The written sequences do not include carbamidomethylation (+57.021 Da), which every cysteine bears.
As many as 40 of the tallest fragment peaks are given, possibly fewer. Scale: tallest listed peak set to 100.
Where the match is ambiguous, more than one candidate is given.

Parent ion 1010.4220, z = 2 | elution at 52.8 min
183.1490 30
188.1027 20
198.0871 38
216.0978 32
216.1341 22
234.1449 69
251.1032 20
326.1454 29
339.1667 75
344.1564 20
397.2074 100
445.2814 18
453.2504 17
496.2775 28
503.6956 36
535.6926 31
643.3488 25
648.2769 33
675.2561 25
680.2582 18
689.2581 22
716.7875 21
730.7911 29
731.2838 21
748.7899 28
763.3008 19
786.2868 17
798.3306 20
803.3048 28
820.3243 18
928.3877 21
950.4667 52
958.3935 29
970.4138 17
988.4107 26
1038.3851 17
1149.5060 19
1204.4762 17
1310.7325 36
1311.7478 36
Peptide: NTQPIM[+15.9949]DTDGSYFVYSK plus a calcium ion in place of two protons (+37.947 Da), site not determined - 0.90
Fragment ions:
y2 234.1449
y3 397.2074
y4 496.2775
y5 643.3488
y8 950.4667
y10 1204.4762
b2 216.0978
b3 344.1564
y2-H2O 216.1341
b2-H2O 198.0871
b3-H2O 326.1454
a2 188.1027
int SY 251.1032

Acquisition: The proteins were cleaved with trypsin. Instrument: Q Exactive; fragmentation: HCD.